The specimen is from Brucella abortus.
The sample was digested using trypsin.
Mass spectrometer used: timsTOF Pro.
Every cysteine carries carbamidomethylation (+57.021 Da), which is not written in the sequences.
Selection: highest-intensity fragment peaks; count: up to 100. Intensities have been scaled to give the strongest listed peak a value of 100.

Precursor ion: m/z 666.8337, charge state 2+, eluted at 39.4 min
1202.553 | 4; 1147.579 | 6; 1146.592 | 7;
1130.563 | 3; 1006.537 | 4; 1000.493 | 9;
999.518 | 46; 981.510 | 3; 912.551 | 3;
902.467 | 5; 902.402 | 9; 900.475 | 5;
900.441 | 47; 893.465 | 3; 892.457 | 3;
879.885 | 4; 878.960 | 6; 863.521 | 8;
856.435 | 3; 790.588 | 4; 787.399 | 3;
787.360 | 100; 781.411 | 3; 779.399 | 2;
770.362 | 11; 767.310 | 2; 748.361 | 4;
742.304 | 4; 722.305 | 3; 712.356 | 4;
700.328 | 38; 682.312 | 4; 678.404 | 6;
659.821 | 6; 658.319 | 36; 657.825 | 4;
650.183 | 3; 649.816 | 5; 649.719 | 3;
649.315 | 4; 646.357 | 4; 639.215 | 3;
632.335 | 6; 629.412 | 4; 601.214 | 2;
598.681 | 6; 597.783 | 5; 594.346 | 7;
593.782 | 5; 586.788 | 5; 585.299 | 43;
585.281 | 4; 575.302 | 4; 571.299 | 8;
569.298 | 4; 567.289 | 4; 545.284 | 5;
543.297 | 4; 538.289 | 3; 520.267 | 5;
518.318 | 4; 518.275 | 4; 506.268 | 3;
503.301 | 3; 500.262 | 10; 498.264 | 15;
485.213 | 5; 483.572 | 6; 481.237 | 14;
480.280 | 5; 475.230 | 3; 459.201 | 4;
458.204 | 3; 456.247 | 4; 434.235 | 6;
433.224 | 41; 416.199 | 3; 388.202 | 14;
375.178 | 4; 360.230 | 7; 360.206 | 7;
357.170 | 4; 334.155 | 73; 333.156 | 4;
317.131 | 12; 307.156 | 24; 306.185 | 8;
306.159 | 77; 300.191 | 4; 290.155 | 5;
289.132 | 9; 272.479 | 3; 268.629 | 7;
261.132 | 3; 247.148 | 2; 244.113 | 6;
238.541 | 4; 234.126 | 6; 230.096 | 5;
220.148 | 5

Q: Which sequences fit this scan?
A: WFVLSDSPPER
Chance of being right: 0.99

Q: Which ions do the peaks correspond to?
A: int. VLS 300.191, a2 306.159, b2 334.155, int. FVL 360.230, b3 433.224, y4-NH3 481.237, y4 498.264, y9^2 500.262, y5-H2O 567.289, y5 585.299, precursor-H2O^2 657.825, precursor-NH3^2 658.319, y6-H2O 682.312, y6 700.328, b6 748.361, y7 787.360, y8 900.441, y9-H2O 981.510, y9 999.518, y10 1146.592

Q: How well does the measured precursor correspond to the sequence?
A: Theory gives m/z 666.8328; the error is then +1.4 ppm.